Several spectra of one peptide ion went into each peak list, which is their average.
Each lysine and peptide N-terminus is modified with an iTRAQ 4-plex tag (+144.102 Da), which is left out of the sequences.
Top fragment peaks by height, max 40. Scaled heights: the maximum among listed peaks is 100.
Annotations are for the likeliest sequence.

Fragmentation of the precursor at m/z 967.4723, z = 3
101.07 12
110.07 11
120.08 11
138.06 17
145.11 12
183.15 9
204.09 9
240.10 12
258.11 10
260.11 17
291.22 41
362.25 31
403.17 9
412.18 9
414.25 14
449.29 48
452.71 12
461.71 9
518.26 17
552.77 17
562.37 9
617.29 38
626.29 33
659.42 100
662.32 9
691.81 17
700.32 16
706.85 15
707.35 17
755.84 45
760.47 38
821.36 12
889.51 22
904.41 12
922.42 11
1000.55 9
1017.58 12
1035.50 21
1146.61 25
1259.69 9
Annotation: 659.42 y_5 | 449.29 y_3 | 755.84 b_12++ | 291.22 y_1 | 617.29 b_10-H2O++ | 760.47 y_6 | 626.29 b_10++ | 362.25 y_2 | 1146.61 y_9 | 889.51 y_7 | 1035.50 b_8 | 518.26 b_8++ | 691.81 b_11++ | 707.35 b_12-H3PO4++ isotope | 552.77 b_9-H2O++ | 260.11 MQ internal | 706.85 b_12-H3PO4++ | 414.25 b_3-H3PO4 | 145.11 cleaved tag | 452.71 b_7-H2O++ | 904.41 b_7-H2O | 240.10 EQ-H2O internal | 1017.58 y_8 | 101.07 imm. Q | 821.36 b_13++ | 110.07 imm. H | 922.42 b_7 | 258.11 EQ internal | 1259.69 y_10 | 403.17 b_6-H2O++ | 1000.55 y_8-NH3 | 412.18 b_6++ | 562.37 y_4 | 461.71 b_7++
Rank 1: S[Phospho]SISHSVLSEMQMIEQETPLSAK
Confidence: 40%
Could also be: SS[Phospho]ISHSVLSEMQMIEQETPLSAK - 40%; SSIS[Phospho]HSVLSEMQMIEQETPLSAK - 15%
Localization is not certain.
Protein match: ADP-ribosylation factor GTPase-activating protein 2 (Arfgap2, Q99K28)
Location: 313-335
Protein's organism: Mus musculus

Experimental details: Sample organism: Mus musculus. Fragmentation was done with HCD.